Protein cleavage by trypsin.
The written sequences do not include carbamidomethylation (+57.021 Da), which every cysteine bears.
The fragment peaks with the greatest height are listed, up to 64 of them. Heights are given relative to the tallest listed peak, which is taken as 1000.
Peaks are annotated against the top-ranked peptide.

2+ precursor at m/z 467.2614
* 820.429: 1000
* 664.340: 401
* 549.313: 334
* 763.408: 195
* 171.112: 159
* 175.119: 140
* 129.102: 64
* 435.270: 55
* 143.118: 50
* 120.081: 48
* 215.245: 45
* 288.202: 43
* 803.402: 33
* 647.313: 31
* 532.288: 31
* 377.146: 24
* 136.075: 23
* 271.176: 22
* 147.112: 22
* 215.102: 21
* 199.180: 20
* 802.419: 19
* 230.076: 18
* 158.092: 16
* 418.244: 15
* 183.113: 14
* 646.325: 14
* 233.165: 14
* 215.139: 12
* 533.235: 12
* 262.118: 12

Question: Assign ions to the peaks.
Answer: 175.119 y1, 288.202 y2, 435.270 y3, 549.313 y4, 664.340 y5, 763.408 y6, 820.429 y7, 171.112 b2, 158.092 y1-NH3, 271.176 y2-NH3, 418.244 y3-NH3, 532.288 y4-NH3, 647.313 y5-NH3, 803.402 y7-NH3, 143.118 a2, 215.102 internal VN[Deamidated], 230.076 internal N[Deamidated]N, 262.118 internal NF, 377.146 internal N[Deamidated]NF, 120.081 Imm-F

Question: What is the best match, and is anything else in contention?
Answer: IGVN[Deamidated]NFIR
ID confidence: very high, 99%

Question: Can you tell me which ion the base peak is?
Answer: m/z 820.429 represents y7, namely the last 7 residues (GVNNFIR), charge 1+.

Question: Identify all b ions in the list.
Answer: b2.